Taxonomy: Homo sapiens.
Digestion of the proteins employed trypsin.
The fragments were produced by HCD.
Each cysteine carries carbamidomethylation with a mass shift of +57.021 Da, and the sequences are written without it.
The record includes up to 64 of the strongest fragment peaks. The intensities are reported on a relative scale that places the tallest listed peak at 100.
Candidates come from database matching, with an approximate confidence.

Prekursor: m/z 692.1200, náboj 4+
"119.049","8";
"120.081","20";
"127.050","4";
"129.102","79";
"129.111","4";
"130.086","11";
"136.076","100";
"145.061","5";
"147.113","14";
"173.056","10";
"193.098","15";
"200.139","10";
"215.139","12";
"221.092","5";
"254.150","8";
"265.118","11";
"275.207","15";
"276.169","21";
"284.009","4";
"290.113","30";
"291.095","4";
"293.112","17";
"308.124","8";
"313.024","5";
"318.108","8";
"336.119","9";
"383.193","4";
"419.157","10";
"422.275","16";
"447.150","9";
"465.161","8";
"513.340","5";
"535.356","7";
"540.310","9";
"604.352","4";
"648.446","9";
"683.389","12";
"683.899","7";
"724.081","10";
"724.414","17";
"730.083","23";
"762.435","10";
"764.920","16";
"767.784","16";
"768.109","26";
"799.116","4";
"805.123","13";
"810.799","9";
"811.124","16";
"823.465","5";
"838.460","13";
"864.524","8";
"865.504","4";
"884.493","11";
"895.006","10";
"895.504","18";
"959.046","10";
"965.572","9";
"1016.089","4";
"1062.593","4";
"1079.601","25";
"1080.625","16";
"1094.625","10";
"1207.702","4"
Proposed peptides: {"N[Deamidated]GYEIGTIKLFYSAKNTSELLFKK": "90%"}
Modified residues: deamidation on N1; Calculated mass: 2764.4687 Da; Explained intensity: 73%; Bond coverage: 18 of 23; Source protein: Oxidoreductase NAD-binding domain-containing protein 1 (OXNAD1, Q96HP4); Order not fixed by the main ion series: N1-G2, G6-I8, S13-A14, S18-E19
Fragment assignments:
mz,ion
136.08,imm(Y)
129.10,y1-H2O
1079.60,y9
730.08,y19(3+)
276.17,int. FK
120.08,imm(F)
895.50,y15(2+) iso1
293.11,int. YE
422.28,y3
767.78,y20(3+)
764.92,y13(2+)
193.10,int. GY-CO
275.21,y2
147.11,y1
838.46,y14(2+)
215.14,int. TI
683.39,y12(2+)
265.12,int. YE-CO
130.09,y1-NH3
200.14,int. AK
959.05,y16(2+)
173.06,b2
1094.63,y19(2+)
895.01,y15(2+)
965.57,y8
447.15,b4-H2O
336.12,b3
540.31,y9(2+)
648.45,y5
810.80,y21(3+)
308.12,a3
465.16,b4
318.11,b3-H2O
864.52,y7
535.36,y4
221.09,int. GY
145.06,a2
604.35,y10(2+)
1062.59,y9-NH3
1207.70,y10